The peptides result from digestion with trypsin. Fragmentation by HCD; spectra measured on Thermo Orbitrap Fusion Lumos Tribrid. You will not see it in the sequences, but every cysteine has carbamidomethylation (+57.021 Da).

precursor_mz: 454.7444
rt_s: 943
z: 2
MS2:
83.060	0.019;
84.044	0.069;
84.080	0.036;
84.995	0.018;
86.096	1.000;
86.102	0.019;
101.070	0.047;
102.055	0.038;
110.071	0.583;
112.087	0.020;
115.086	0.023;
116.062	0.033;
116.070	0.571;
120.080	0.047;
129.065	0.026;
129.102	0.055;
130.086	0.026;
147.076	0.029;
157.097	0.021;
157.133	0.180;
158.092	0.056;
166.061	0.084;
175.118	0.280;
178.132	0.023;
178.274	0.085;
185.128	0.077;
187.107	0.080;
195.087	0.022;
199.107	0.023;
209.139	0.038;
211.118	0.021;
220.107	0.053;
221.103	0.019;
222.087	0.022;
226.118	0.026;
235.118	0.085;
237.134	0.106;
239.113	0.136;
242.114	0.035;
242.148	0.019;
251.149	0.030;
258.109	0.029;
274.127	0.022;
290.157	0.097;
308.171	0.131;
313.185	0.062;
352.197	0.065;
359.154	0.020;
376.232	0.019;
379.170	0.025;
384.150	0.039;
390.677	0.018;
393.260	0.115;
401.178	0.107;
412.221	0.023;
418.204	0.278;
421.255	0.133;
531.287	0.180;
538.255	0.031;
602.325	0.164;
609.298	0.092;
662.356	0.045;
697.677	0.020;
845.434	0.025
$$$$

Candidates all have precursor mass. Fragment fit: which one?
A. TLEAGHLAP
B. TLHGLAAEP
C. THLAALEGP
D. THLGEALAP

Answer: D, THLGEALAP. Matched b and y ions by option: 3 for A, 2 for B, 3 for C and 6 for D.

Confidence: high, 99%
Annotated peaks:
- immonium L/I, 86.096
- immonium H, 110.071
- y1, 116.070
- internal AL-28, 157.133
- b2, 239.113
- internal HLG, 308.171
- b6, 609.298
- y2, 187.107
- internal AL, 185.128
- immonium E-18, 84.044
- b3, 352.197
- immonium E, 102.055
- b5, 538.255
- internal HL, 251.149
- internal GEA, 258.109
- a2, 211.118
- b2-18, 221.103